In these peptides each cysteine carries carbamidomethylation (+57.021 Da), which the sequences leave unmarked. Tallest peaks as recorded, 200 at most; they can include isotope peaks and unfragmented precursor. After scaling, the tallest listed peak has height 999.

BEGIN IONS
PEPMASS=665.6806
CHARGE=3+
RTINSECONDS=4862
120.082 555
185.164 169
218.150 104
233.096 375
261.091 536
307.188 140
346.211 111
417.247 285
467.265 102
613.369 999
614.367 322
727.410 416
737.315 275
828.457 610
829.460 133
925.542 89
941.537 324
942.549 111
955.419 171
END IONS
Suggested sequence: MEITDFFAVLTNPVAQAK (0.99)
Molecular formula: C91H143N21O27S
Calculated monoisotopic mass: 1994.0183 Da
Error: +0.8 ppm
Share of listed intensity explained: 94%
Protein's organism: Brucella abortus
Precursor neutral mass: 1994.020 Da
Ions assigned: 218.150 [y2 +AK] | 346.211 [y3 +Q] | 417.247 [y4 +A] | 613.369 [y6 +PV] | 307.188 [y6++] | 727.410 [y7 +N] | 828.457 [y8 +T] | 941.537 [y9 +L] | 261.091 [b2 +ME] | 737.315 [b6] | 955.419 [b8 +FA] | 233.096 [a2] | 467.265 [PVAQA internal] | 120.082 [F immonium] | 614.367 [y6 M+1] | 829.460 [y8 M+1]

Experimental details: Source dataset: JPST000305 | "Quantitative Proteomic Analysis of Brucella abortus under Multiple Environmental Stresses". Species sampled: Brucella abortus. Recorded for this sample: strain: 104-M; material: cells. Protease: trypsin. The spectra were recorded on Q Exactive.